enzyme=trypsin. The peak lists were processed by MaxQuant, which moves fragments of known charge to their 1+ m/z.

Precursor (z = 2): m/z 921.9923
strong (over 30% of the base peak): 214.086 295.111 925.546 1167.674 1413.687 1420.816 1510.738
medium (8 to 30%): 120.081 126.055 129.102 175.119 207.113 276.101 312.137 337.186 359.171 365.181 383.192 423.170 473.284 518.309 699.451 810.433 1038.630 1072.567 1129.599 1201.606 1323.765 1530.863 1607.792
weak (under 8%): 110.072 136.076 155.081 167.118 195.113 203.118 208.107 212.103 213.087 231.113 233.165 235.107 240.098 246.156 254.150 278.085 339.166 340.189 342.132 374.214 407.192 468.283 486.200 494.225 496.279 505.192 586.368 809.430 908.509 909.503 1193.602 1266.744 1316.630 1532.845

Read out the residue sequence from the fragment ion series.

With m/z 921.9923 and charge 2+, the precursor has a neutral mass of 1841.970 Da.

y ladder from the C-terminus, baseline water + proton = 19.018:
y1 175.119: +156.101 = R
y2 246.156: +71.037 = A
y3 374.214: +128.058 = Q
y4 473.284: +99.070 = V
y5 586.368: +113.084 = L/I
y6 699.451: +113.083 = L/I
y8 925.546: +226.095 = possibly E + P (order not shown)
y9 1038.630: +113.084 = L/I
y10 1167.674: +129.044 = E
y11 1266.744: +99.070 = V
y12 1323.765: +57.021 = G
y13 1420.816: +97.051 = P
Whole peptide (MH+) minus the last y ion: 422.16 = residues left unassigned

The b ladder begins at 1.007 (a proton) and is read from the N-terminus:
b2 295.111: +294.104 = possibly F + M(+15.99), or M + Y (order not shown)
b3 423.170: +128.059 = Q

So far the sequence reads (294.104 Da)QPGVEL(226.095 Da)LLVQAR, with masses in place of the unread parts. L = Leu or Ile.

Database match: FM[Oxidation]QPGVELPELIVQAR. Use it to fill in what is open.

294.104: FM[Oxidation], 294.104 by calculation
226.095: PE, 226.095 by calculation
Calculated mass 1841.971 Da; observed 1841.970 Da.

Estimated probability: 99%
Ion assignments: 120.081: imm F, 155.081: internal PG, 175.119: y1, 231.113: b2-64, 246.156: y2, 254.150: internal PGV, 276.101: internal M[Oxidation]Q, 295.111: b2, 340.189: internal ELP, 359.171: b3-64, 374.214: y3, 383.192: internal PGVE, 423.170: b3, 473.284: y4, 496.279: internal PGVEL, 586.368: y5, 699.451: y6, 925.546: y8, 1038.630: y9, 1167.674: y10, 1266.744: y11, 1323.765: y12, 1420.816: y13, 1530.863: y14-18